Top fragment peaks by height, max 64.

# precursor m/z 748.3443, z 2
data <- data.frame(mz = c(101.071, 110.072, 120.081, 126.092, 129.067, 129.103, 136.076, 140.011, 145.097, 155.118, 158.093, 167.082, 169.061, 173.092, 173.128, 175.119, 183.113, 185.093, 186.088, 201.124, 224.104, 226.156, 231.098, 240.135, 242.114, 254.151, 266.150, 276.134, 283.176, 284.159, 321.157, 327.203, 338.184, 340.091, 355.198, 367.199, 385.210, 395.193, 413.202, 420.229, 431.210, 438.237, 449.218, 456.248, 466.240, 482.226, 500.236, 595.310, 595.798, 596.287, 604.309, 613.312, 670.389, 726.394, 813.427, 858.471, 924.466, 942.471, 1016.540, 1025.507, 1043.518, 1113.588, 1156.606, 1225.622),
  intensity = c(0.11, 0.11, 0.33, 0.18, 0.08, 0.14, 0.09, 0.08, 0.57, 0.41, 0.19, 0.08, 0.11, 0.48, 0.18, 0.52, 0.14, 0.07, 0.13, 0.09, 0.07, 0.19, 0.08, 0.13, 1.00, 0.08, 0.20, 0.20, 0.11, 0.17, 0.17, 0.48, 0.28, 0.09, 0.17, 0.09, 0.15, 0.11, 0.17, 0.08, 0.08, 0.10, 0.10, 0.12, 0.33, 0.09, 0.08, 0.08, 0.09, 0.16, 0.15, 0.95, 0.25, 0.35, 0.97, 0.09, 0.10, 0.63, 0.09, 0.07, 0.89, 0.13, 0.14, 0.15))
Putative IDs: {"TAS[Phospho]LTESIFQYR": "confident"}
Mods: phosphorylation on S3 | Mass error: -1.0 ppm | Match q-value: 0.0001
Assigned peaks: 101.071 (imm(Q)); 120.081 (imm(F)); 136.076 (imm(Y)); 145.097 (a2); 158.093 (y1-NH3); 173.092 (b2); 173.128 (internal-SI-CO); 175.119 (y1); 183.113 (internal-SI-H2O); 201.124 (internal-SI); 231.098 (internal-TE); 242.114 (b3-H3PO4); 276.134 (internal-FQ); 321.157 (y2-NH3); 338.184 (y2); 340.091 (b3); 355.198 (b4-H3PO4); 449.218 (y3-NH3); 456.248 (b5-H3PO4); 466.240 (y3); 596.287 (y4-NH3); 613.312 (y4); 726.394 (y5); 813.427 (y6); 924.466 (y7-H2O); 942.471 (y7); 1025.507 (y8-H2O); 1043.518 (y8); 1156.606 (y9); 1225.622 (y10-H3PO4)

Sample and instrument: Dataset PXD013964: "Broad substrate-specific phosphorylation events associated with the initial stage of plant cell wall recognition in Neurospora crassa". The sample is from Neurospora crassa. Sample conditions: strain: FGSC 2489; genotype: wild type; medium: Vogel's salts, pre-grown on 2% sucrose; treatment: glucomannodextrins; dose: 2 mM; time: 2 minute; extract: IMAC phosphopeptide enrichment. enzyme=trypsin. Spectra were acquired on Q Exactive.